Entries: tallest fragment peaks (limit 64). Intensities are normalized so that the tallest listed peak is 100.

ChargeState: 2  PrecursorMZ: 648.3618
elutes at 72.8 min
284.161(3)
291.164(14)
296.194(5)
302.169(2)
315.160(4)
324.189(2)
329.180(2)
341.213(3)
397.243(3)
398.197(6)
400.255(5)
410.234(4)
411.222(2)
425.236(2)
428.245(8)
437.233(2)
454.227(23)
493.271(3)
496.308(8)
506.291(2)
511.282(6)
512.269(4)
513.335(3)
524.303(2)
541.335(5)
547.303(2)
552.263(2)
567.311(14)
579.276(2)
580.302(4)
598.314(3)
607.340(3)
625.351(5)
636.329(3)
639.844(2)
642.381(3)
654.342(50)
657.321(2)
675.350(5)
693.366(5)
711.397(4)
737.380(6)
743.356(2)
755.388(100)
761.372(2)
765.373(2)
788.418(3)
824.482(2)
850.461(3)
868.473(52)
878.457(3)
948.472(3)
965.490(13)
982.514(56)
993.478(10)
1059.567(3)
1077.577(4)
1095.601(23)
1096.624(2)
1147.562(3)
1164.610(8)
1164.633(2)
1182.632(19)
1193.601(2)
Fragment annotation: y3 (291.16), y4 (454.23), y5 (567.31), y6 (654.34), y7 (755.39), y8 (868.47), y9 (982.51), y10 (1095.60), y11 (1182.63), b4 (428.25), b5 (541.34), b6 (642.38), y6-H2O (636.33), y7-H2O (737.38), y8-H2O (850.46), y9-NH3 (965.49), y10-H2O (1077.58), y11-H2O (1164.61), b3-H2O (296.19), b4-H2O (410.23), b4-NH3 (411.22), b5-NH3 (524.30), b6-NH3 (625.35), b7-H2O (711.40), b8-H2O (824.48), a4 (400.26), a5 (513.34), p-NH3²⁺ (639.84), int. LTS-H2O (284.16), int. LTS (302.17), int. NLT (329.18)
Putative IDs:
1) LSLNLTSLYSGK - confident
Modified residues: none | Chemical formula: C58H98N14O19 | Monoisotopic mass: 1294.7133 Da | Precursor mass error: -3.3 ppm | Order not fixed by the main ion series: S10-K12

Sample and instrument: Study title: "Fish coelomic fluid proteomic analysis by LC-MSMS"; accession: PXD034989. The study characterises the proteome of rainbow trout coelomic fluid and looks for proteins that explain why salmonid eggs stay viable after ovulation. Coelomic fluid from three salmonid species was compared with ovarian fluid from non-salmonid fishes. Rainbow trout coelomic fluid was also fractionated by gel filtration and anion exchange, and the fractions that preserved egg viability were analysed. Digest: trypsin. The peptides were measured on timsTOF Pro.